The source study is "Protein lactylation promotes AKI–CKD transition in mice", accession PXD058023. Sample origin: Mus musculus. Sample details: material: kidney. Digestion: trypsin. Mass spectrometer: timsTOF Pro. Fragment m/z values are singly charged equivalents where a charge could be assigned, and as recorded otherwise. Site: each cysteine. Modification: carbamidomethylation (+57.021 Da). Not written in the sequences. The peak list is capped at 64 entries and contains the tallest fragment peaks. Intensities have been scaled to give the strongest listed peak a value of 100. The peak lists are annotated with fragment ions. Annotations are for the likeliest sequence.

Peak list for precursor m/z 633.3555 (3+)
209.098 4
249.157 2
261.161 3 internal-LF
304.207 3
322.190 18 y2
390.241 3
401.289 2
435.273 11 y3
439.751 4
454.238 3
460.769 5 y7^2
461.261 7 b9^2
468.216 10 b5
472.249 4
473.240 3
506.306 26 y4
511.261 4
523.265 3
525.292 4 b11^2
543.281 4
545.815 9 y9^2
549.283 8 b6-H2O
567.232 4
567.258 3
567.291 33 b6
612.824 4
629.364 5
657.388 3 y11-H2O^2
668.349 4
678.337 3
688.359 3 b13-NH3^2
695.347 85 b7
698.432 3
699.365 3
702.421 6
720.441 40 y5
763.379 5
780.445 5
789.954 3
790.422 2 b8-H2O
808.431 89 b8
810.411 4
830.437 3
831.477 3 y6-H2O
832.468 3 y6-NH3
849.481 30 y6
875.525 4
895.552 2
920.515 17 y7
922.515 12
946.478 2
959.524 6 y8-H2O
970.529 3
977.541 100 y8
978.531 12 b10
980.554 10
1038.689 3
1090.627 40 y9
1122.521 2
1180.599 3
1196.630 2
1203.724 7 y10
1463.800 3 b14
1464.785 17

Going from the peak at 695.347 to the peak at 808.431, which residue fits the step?
The two peaks differ by 113.084; this matches leucine or isoleucine (L/I), residue mass 113.084.

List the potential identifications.
HAASTVQILGAEK(+86.04)ALFR 0.90

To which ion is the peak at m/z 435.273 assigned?
The ion y3 accounts for m/z 435.273: the last 3 residues (LFR), charge 1+.

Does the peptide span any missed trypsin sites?
Missed cleavages: none.

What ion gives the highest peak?
For m/z 977.541, the assignment is y8: the last 8 residues (GAEKALFR), charge 1+.

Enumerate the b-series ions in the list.
b5, b6, b7, b8, b9, b10, b11 and b14.